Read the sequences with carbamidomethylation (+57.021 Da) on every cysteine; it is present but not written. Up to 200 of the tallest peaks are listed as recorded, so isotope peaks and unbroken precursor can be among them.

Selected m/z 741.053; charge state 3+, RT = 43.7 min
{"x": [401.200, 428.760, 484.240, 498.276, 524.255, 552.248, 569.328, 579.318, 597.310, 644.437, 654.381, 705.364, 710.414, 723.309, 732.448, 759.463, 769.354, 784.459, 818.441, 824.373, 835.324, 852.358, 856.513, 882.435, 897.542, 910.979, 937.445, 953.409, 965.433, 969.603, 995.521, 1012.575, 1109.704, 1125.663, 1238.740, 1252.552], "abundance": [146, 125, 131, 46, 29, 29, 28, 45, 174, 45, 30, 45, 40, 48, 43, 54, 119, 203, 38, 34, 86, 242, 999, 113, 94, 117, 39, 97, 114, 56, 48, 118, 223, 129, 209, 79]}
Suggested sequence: DAITPGSYFGNEIPDSIAIIK (high, 90%)
Matched intensity: 42%
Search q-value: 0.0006
Residues whose order the peaks leave open: D1-T4, P5-E12, S16-K21
Ion assignments: {"401.200": "b4", "428.760": "y8^2", "484.240": "int PDSIA", "552.248": "int PGSYF", "644.437": "y6", "759.463": "y7", "856.513": "y8", "910.979": "y17^2", "969.603": "y9", "1252.552": "b12"}

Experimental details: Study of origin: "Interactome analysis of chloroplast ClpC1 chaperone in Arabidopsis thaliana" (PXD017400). This sample is of Arabidopsis thaliana origin. Strep-Tactin XT affinity purification, SDS-PAGE, 6 gel slices per lane, in-gel trypsin digestion, nanoLC C18 100 min gradient, Q Exactive data-dependent MS/MS. Sample details: material: rosette leaf, StrepTactin affinity eluate. The proteins underwent trypsin digestion. Measured on Q Exactive.